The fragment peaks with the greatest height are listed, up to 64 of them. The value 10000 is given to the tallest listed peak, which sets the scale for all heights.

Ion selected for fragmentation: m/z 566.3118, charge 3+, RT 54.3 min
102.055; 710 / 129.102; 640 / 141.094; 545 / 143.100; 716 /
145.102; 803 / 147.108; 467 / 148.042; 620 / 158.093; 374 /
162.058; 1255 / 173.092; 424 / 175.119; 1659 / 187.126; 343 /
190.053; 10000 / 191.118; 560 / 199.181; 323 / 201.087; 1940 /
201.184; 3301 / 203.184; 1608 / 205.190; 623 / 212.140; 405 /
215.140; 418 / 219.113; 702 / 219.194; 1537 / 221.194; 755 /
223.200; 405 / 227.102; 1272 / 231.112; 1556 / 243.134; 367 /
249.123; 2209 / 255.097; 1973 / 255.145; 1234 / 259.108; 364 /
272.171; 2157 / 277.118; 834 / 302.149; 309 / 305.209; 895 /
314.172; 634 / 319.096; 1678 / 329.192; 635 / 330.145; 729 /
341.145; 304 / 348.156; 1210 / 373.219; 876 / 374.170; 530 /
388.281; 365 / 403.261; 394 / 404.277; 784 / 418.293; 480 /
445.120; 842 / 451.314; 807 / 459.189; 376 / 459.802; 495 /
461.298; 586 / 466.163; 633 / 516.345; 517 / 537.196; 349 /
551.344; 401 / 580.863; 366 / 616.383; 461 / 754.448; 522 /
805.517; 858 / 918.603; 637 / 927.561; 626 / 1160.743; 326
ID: (ac)-M(ox)EFAELIK(itraq8)TPR (0.99)
PTMs: acetylation on the N-terminus, oxidation on M1 and an iTRAQ 8-plex tag on K8 | Elemental formula: C69[13C]7H125N18[15N]O22S | Precursor mass error: -2.2 ppm | Protein: Myotubularin-related protein 9 (Mtmr9, A6K6G4) | Residues: 1-11 | Measured neutral mass: 1695.914 Da | Order not fixed by the main ion series: none
Fragment annotation: 175.119: y1, 272.171: y2, 373.219: y3, 805.517: y4, 403.261: y4²⁺, 918.603: y5, 459.802: y5²⁺, 516.345: y6²⁺, 1160.743: y7, 580.863: y7²⁺, 616.383: y8²⁺, 754.448: y10²⁺, 190.053: b1, 319.096: b2, 466.163: b3, 537.196: b4, 158.093: y1-NH3, 255.145: y2-NH3, 255.097: b2-CH4SO, 162.058: a1, 173.092: int AE-CO, 191.118: int FA-CO, 201.087: int AE, 215.140: int EL-CO, 219.113: int FA, 243.134: int EL, 249.123: int EF-CO, 259.108: int EF-H2O, 277.118: int EF, 314.172: int AEL, 330.145: int EFA-H2O, 348.156: int EFA, 102.055: E immonium, 305.209: whole tag

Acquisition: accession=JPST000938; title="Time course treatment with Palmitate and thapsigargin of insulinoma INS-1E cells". The sample analysed here came from Rattus rattus. Sample conditions: material: INS-1E insulinoma cells; strain: INS-1E. Peptides were generated by digestion with trypsin. Fragmentation: HCD; instrument: LTQ Orbitrap Velos.